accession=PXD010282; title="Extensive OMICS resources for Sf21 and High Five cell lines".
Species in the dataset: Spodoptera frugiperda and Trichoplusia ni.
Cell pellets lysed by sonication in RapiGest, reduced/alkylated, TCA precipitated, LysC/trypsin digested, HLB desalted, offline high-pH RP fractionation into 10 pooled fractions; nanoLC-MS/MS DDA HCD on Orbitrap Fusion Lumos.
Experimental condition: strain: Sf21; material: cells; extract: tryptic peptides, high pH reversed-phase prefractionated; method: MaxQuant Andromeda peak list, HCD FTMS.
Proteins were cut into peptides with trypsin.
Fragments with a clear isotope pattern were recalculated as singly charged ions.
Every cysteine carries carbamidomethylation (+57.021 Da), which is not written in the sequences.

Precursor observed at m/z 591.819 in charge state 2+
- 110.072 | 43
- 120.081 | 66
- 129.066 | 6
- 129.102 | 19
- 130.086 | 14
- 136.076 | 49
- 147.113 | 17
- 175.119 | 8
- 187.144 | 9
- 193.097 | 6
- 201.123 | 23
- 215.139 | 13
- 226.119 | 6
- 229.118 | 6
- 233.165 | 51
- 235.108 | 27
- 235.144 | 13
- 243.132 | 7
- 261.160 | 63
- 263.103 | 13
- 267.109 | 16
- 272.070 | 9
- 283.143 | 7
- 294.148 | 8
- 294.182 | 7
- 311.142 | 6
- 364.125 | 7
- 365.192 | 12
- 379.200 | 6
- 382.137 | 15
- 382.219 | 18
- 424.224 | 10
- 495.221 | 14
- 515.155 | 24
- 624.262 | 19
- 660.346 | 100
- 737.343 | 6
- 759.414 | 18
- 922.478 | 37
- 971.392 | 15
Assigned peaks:
| m/z | ion |
|---|---|
| 660.35 | y5 |
| 759.41 | y6 |
| 922.48 | y7 |
| 261.16 | b2 |
| 424.22 | b3 |
| 233.17 | a2 |
| 226.12 | internal-PQ |
| 283.14 | internal-FY-CO |
| 311.14 | internal-FY |
| 382.22 | internal-PQR |
| 120.08 | immonium F |
| 136.08 | immonium Y |
Top candidate: LFYVPQRPY
Est. probability: 0.50
Also possible: none